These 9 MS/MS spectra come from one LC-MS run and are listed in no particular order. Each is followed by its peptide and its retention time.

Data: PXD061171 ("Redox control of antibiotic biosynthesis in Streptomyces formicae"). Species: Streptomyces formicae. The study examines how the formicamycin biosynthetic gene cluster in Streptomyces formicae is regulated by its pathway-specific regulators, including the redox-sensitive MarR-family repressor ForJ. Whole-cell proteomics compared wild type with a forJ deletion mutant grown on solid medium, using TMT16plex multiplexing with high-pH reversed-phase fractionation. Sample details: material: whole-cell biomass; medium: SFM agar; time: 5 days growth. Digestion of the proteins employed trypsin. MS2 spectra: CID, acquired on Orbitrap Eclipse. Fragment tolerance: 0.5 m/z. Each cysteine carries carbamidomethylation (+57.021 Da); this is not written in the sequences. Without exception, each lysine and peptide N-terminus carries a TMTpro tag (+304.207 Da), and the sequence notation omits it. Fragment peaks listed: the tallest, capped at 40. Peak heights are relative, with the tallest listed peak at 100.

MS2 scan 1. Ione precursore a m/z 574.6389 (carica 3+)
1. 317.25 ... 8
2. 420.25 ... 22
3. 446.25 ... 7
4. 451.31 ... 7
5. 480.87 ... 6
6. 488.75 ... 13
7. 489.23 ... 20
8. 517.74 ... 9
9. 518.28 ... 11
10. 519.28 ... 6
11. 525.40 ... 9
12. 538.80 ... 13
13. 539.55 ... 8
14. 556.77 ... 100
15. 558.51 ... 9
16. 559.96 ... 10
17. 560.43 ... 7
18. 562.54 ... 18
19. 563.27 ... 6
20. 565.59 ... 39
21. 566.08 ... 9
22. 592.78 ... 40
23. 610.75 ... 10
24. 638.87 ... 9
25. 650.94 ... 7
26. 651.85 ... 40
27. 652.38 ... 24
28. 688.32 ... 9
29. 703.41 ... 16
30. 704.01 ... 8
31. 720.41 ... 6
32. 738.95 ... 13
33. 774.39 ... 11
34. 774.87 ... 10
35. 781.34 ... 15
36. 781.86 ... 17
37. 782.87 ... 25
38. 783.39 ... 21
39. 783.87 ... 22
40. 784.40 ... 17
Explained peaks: {"y3 +AAR": 317.25, "y4 +E": 446.25, "y6 +IE": 688.32, "y11^2": 651.85, "b1 +D": 420.25, "b6^2": 517.74, "b8^2 +IE": 638.87, "b9^2 +E": 703.41, "b10^2 +A": 738.95, "b11^2 +A": 774.39, "b7-H2O^2": 565.59}
Likeliest peptide: DVTREEIEEAAR (very high)
Recorded at 53.3 min

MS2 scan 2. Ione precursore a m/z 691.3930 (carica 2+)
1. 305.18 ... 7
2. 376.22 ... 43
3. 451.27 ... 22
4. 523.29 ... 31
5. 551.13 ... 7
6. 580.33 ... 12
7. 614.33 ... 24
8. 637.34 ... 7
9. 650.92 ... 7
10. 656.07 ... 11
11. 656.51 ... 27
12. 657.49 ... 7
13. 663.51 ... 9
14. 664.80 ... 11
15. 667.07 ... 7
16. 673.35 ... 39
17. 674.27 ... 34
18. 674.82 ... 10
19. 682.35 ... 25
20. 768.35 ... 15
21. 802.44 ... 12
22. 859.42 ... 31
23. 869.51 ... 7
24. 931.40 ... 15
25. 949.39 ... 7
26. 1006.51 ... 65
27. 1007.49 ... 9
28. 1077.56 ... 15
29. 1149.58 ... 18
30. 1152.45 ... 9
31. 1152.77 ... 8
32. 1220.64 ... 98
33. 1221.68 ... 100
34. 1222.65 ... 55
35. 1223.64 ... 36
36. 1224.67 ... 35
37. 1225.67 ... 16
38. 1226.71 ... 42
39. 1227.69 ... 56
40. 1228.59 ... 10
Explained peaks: {"y1 +K": 451.27, "y2 +Y": 614.33, "y4 +GM": 802.44, "y5 +G": 859.42, "y6 +F": 1006.51, "b1 +A": 376.22, "b2 +F": 523.29, "b3 +G": 580.33, "b4 +G": 637.34, "b5 +M": 768.35, "b6 +Y": 931.40, "p-H2O^2": 682.35, "y6 iso1": 1007.49}
Likeliest peptide: AFGGMYK (very high)
Recorded at 65.1 min

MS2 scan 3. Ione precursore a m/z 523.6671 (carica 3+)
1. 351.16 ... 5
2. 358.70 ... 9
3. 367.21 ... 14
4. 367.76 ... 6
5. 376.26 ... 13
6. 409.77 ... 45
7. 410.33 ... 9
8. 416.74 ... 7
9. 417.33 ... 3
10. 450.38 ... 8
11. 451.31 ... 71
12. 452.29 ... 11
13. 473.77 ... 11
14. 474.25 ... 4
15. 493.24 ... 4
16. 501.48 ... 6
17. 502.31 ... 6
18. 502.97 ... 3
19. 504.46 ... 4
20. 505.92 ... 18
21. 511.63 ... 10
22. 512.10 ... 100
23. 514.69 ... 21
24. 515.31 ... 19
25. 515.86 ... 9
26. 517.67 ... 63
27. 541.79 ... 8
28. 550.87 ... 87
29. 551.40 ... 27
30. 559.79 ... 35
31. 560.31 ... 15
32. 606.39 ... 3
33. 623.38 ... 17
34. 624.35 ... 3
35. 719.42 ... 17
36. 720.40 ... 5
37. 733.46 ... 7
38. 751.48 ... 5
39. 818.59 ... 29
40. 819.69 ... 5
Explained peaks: {"y1 +K": 451.31, "y3 +TA": 623.38, "y4 +Q": 751.48, "y4^2": 376.26, "b4": 719.42, "b5 +V": 818.59, "b5^2": 409.77, "b8^2 +QTA": 559.79, "y4-H2O": 733.46, "b7-H2O^2": 515.31, "b8-H2O^2": 550.87, "p-H2O^3": 517.67, "y1 iso1": 452.29, "y3 iso1": 624.35, "b4 iso1": 720.40, "b5 iso1": 819.69}
Likeliest peptide: TISLVQTAK (very high)
Recorded at 70.0 min

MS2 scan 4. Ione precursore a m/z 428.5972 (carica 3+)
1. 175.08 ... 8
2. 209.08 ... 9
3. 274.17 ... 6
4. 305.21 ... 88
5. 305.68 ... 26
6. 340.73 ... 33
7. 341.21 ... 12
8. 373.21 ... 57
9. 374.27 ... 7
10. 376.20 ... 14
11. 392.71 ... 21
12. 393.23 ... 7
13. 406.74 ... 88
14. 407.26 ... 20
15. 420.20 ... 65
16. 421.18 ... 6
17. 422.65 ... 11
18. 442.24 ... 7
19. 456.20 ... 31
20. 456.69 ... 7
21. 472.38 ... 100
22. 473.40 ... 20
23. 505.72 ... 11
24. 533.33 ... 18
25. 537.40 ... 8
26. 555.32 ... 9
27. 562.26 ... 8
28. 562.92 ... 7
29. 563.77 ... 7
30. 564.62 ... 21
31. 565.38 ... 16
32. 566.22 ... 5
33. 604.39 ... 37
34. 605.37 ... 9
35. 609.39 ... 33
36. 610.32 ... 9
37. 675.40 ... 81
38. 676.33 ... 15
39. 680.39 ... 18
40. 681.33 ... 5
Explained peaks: {"y1 +R": 175.08, "y2 +V": 274.17, "y3 +V": 373.21, "y4 +V": 472.38, "y5 +H": 609.39, "y5^2": 305.21, "y6 +A": 680.39, "y6^2": 340.73, "y7^2 +A": 376.20, "b1 +D": 420.20, "b2 +L": 533.33, "b3 +A": 604.39, "b4 +A": 675.40, "b5^2 +H": 406.74, "b6^2 +V": 456.20, "b7^2 +V": 505.72, "b8^2 +V": 555.32, "p-H2O^3": 422.65, "y3 iso1": 374.27, "b1 iso1": 421.18, "y4 iso1": 473.40, "b3 iso1": 605.37, "y5 iso1": 610.32, "b4 iso1": 676.33, "y6 iso1": 681.33}
Likeliest peptide: DLAAHVVVR (very high)
Recorded at 53.9 min

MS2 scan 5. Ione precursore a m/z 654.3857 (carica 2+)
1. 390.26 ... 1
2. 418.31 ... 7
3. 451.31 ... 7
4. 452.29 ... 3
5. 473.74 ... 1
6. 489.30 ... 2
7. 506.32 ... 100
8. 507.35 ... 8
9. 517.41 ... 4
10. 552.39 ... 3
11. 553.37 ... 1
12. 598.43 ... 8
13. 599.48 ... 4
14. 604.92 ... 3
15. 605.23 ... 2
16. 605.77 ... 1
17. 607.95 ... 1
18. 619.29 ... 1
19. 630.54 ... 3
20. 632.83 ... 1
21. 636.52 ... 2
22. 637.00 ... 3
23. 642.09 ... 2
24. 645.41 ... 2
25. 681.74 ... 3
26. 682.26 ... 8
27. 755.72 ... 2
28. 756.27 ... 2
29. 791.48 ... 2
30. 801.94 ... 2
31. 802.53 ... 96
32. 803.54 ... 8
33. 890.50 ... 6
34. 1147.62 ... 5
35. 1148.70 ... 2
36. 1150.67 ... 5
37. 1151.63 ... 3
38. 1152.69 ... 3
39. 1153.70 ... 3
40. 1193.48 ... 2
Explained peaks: {"y4": 506.32, "y8": 890.50, "b1 +I": 418.31, "b2 +V": 517.41, "b3 +I": 630.54, "b5 +GD": 802.53, "p-H2O^2": 645.41, "y4 iso1": 507.35, "b5 iso1": 803.54}
Likeliest peptide: IVIGDPFSR (very high)
Recorded at 83.5 min

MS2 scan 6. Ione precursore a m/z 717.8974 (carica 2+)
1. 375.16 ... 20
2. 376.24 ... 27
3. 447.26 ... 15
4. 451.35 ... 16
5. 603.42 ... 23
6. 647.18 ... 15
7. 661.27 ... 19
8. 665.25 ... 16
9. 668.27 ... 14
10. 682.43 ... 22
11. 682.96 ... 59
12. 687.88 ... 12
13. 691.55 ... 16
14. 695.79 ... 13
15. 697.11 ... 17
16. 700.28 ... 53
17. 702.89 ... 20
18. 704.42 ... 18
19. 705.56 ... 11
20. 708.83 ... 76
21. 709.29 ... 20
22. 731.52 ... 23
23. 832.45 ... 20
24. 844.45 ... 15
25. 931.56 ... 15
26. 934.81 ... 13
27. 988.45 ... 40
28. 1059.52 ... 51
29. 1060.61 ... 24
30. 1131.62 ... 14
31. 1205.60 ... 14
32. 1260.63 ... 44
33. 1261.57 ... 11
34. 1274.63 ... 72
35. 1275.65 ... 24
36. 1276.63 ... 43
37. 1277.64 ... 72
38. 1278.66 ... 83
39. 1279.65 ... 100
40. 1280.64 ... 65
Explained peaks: {"y3 +AER": 375.16, "y6 +LSE": 704.42, "y7 +Q": 832.45, "y9 +GV": 988.45, "y10 +A": 1059.52, "b1 +A": 376.24, "b2 +A": 447.26, "b4 +GV": 603.42, "b5 +Q": 731.52, "b6 +L": 844.45, "b8 +SE": 1060.61, "b9 +A": 1131.62, "b10 +E": 1260.63, "b7 or y8": 931.56, "p-H2O^2": 708.83, "b10 iso1": 1261.57}
Likeliest peptide: AAGVQLSEAER (very high)
Recorded at 49.5 min

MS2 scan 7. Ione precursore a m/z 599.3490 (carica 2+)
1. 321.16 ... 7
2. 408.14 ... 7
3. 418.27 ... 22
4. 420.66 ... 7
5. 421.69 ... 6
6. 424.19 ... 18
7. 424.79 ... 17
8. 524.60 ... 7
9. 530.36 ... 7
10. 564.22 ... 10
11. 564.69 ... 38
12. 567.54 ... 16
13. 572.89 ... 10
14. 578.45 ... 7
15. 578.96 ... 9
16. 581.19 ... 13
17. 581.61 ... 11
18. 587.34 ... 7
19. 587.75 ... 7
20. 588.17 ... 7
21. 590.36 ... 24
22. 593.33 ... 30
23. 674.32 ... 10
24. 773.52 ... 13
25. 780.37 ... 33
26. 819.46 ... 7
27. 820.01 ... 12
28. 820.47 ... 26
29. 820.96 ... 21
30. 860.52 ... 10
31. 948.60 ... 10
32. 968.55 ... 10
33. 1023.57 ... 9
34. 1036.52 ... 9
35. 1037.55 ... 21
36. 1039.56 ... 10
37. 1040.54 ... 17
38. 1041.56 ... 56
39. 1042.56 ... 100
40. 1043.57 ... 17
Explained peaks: {"y7": 780.37, "b1 +I": 418.27, "b4 +GAQ": 674.32, "b5 +V": 773.52, "b6 +S": 860.52, "b7 +Y": 1023.57, "y2-NH3": 321.16, "y3-NH3": 408.14, "p-H2O^2": 590.36}
Likeliest peptide: IGAQVSYR (very high)
Recorded at 53.0 min

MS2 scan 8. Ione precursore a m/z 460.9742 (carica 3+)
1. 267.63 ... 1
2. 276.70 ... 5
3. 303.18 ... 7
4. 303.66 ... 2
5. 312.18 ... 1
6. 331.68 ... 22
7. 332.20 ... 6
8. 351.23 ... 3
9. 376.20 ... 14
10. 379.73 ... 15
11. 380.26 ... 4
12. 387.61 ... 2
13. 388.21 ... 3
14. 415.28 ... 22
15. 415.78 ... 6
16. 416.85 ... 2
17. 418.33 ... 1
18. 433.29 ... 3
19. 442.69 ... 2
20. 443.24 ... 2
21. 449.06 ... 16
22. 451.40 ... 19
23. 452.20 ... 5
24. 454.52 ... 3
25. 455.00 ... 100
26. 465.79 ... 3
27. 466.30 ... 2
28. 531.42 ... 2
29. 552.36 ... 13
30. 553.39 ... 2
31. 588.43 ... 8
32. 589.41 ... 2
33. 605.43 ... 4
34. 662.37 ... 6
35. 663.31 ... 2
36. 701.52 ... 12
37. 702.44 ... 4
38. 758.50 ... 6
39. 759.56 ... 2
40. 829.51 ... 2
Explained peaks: {"y1 +K": 451.40, "y2 +T": 552.36, "y2^2": 276.70, "b1 +L": 418.33, "b2 +L": 531.42, "b3 +G": 588.43, "b4 +L": 701.52, "b4^2": 351.23, "b5 +G": 758.50, "b5^2": 379.73, "b6^2 +A": 415.28, "b7^2 +T": 465.79, "y1-H2O": 433.29, "y3-H2O": 605.43, "y4-H2O^2": 331.68, "p-H2O^3": 455.00, "y2 iso1": 553.39, "b3 iso1": 589.41, "b4 iso1": 702.44, "b5 iso1": 759.56}
Likeliest peptide: LLGLGATK (very high)
Recorded at 76.9 min

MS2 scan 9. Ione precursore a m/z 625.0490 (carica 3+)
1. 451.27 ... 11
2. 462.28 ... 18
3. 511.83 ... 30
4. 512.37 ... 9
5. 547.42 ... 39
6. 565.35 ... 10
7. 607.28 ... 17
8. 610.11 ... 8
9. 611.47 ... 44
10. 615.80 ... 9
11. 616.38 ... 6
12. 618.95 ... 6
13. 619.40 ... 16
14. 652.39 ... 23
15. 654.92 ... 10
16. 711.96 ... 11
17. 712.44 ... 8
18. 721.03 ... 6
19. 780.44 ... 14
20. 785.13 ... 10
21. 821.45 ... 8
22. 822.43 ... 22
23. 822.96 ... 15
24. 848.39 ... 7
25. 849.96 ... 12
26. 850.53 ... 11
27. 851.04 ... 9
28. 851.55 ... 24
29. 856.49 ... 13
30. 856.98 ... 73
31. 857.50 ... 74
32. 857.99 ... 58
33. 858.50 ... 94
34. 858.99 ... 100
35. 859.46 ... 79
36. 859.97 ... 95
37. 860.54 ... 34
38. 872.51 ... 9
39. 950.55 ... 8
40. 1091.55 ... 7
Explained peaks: {"y1 +K": 451.27, "y2 +N": 565.35, "y3 +S": 652.39, "y4 +Q": 780.44, "y5 +A": 851.55, "y6 +V": 950.55, "b3^2 +GKE": 462.28, "b4^2 +V": 511.83, "b5^2 +A": 547.42, "b6^2 +Q": 611.47, "b7^2 +S": 654.92, "b8^2 +N": 711.96, "p-H2O^3": 619.40}
Likeliest peptide: GKEVAQSNK (very high)
Recorded at 42.0 min